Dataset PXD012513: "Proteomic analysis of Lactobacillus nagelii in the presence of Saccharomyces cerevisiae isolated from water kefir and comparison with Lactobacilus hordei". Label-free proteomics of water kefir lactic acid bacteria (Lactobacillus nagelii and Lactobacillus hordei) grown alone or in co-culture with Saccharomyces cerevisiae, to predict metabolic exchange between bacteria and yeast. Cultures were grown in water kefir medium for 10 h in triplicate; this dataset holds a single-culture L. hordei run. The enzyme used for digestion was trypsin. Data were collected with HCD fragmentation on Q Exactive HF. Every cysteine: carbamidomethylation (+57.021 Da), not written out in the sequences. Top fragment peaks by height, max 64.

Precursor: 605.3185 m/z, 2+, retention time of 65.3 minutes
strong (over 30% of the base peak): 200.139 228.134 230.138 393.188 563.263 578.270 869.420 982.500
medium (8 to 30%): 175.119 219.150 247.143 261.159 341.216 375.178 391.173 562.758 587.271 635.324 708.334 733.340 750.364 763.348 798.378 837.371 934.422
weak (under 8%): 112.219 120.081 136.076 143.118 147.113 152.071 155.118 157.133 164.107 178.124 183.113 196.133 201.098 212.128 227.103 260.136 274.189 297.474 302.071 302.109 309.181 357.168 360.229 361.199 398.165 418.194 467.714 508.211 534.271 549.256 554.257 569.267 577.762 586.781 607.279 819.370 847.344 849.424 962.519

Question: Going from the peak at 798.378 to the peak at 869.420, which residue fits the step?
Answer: Delta = 71.042; match: alanine (A) (residue mass 71.037).

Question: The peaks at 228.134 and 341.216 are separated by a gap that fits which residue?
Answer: The peaks are 113.082 apart, matching leucine or isoleucine (L/I) with residue mass 113.084.

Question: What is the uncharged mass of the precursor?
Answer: First m/z − 1.00728, then × 2: 1208.622 Da.

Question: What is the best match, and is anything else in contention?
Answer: {"NIIAYTGCGIK": "99%"}

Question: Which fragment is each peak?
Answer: 200.139 is a2, 869.420 is y8, 982.500 is y9, 228.134 is b2, 798.378 is y7, 341.216 is b3, 635.324 is y6, 534.271 is y5, 147.113 is y1, 136.076 is imm(Y)